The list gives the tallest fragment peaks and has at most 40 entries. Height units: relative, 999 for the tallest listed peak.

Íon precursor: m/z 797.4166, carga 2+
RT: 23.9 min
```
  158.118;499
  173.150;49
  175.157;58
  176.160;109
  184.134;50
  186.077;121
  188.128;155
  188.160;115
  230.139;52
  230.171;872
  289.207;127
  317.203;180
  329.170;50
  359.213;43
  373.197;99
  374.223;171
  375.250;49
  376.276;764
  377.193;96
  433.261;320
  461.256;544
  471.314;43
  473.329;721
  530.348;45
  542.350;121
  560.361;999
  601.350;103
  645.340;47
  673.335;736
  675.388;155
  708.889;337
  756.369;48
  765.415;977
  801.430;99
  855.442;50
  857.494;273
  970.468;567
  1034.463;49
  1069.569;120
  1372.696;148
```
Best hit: (+229.16)-SGSPDM(+15.99)VDSPK(+229.16) - 0.99
Modifications: a TMT 6/10/11-plex tag on the N-terminus, oxidation on M6 and a TMT 6/10/11-plex tag on K11; Chemical formula: C61[13C]8H114N14[15N]2O24S; Intensity explained: 77%; Bonds covered: 8 of 10; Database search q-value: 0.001; Stretches of unproven order: P4-D5, M6-V7
Labelled peaks: {"y1 +K(+229.16)": 376.28, "y2 +P": 473.33, "y3 +S": 560.36, "y4 +D": 675.39, "b1 +(+229.16)-S": 317.20, "b2 +G": 374.22, "b3 +S": 461.26, "b5 +PD": 673.34, "b8 +M(+15.99)VD": 1034.46, "y3-18": 542.35, "y6-64": 857.49, "y8-64": 1069.57, "b6-64": 756.37, "b7-64": 855.44, "b8-64": 970.47, "a1": 289.21, "a3": 433.26, "a5": 645.34, "parent-64(2+)": 765.42, "whole tag": 230.17}

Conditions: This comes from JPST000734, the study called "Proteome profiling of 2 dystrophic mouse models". Source species: Mus musculus. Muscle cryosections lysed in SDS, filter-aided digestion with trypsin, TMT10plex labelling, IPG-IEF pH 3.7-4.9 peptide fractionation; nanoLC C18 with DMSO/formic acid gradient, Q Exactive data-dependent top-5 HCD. The sample: strain: C57BL/6 background; material: tibialis anterior muscle; health: mixed: healthy and Duchenne muscular dystrophy models; multiplexed genotypes: wild type, mdx, mdx52 (3 mice each); fraction: IEF fraction 27. Digestion enzyme: trypsin. Acquisition details: instrument Q Exactive, fragmentation HCD.